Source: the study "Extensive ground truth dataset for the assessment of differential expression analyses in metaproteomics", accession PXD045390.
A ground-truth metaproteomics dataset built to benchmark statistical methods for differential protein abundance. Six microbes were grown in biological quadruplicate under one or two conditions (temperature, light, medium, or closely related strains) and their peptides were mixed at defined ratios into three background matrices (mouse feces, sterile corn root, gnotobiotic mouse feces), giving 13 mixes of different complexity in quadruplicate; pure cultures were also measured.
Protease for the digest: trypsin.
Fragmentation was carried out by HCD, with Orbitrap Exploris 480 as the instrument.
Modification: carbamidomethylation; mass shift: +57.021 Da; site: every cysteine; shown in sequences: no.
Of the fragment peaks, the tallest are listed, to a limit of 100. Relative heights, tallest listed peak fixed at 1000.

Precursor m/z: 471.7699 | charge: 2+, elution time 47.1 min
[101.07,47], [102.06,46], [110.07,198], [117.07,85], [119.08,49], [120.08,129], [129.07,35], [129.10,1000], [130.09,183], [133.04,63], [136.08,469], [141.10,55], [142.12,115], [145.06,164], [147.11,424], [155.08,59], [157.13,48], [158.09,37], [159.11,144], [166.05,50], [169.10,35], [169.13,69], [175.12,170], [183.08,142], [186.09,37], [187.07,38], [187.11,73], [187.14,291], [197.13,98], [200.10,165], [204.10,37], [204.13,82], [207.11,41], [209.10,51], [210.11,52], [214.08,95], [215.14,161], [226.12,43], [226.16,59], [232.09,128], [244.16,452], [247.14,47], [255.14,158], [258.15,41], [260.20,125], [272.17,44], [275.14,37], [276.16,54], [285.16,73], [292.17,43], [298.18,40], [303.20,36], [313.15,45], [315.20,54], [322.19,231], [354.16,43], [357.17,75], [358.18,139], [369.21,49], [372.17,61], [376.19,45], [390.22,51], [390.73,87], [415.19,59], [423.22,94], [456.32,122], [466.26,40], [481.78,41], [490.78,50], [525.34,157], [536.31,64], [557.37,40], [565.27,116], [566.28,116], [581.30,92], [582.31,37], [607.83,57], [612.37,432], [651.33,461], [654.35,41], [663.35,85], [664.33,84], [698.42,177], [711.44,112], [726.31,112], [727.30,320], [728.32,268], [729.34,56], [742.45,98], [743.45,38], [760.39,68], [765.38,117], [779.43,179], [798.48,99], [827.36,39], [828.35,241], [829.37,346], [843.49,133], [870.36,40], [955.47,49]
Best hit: SGSVSPLAPK
Probability correct: 0.90
Modified residues: none
Elemental formula: C41H71N11O14
Monoisotopic mass: 941.5182 Da
Mass error: +7.5 ppm
Matched intensity: 31%
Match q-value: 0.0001
Neutral mass: 941.525 Da
Residues the ladder does not order: S1-G2, P6-L7
Ions assigned:
117.07,a2
129.10,y1-H2O
130.09,y1-NH3
145.06,b2
147.11,y1
204.10,a3
214.08,b3-H2O
226.16,y2-H2O
232.09,b3
244.16,y2
298.18,y3-NH3
313.15,b4-H2O
315.20,y3
369.21,int. SPLA
390.73,y8-H2O 2+
525.34,y5
612.37,y6
711.44,y7
798.48,y8
Likely co-fragmented peptide: YKDIFEK [z=2] - y2 276.16, b2 292.17, y3 423.22, y4 536.31, y5 651.33, y6 779.43